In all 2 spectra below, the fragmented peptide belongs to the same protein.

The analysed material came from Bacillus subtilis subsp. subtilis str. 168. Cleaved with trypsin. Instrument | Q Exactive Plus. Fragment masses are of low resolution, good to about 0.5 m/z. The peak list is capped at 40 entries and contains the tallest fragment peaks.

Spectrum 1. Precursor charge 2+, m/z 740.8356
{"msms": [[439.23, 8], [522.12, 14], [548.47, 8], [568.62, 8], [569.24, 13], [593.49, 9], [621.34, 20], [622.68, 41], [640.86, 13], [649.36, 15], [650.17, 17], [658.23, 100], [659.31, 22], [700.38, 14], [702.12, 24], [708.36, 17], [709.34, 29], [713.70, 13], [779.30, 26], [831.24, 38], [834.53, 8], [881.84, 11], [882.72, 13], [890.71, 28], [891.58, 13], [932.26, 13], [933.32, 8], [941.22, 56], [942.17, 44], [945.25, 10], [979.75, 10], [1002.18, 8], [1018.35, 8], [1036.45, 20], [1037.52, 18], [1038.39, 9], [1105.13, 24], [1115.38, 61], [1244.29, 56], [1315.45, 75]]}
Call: EVFYYENGIEAF
Posterior probability: 99%
Marked peaks:
y6: 650.17
b5: 702.12
y7: 779.30
b6: 831.24
b7: 945.25
b8: 1002.18
y9: 1105.13
b9: 1115.38
b10: 1244.29
b11: 1315.45

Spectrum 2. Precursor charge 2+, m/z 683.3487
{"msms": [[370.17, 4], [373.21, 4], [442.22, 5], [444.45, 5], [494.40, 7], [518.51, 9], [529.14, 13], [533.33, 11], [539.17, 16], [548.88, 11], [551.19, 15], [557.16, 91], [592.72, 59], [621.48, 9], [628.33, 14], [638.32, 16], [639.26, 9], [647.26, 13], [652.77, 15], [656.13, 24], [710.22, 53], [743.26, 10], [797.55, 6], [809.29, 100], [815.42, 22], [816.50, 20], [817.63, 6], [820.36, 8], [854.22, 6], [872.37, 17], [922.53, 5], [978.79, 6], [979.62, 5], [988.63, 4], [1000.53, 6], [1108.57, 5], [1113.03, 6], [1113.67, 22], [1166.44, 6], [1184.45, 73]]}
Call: SAVDAIVSEQLAY
Posterior probability: 99%
Marked peaks:
b4: 373.21
b6-H2O: 539.17
b6: 557.16
b7-H2O: 638.32
b7: 656.13
y6: 710.22
b8: 743.26
y7: 809.29
b9-H2O: 854.22
b9: 872.37
y8: 922.53
b10: 1000.53
y10: 1108.57
b12-H2O: 1166.44
b12: 1184.45

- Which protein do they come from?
  DNA topoisomerase 4 subunit B (parE, Q59192).

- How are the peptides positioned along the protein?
  EVFYYENGIEAF (216-227), SAVDAIVSEQLAY (350-362).

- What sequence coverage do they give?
  They cover 4% of the protein, 25 of its 655 residues.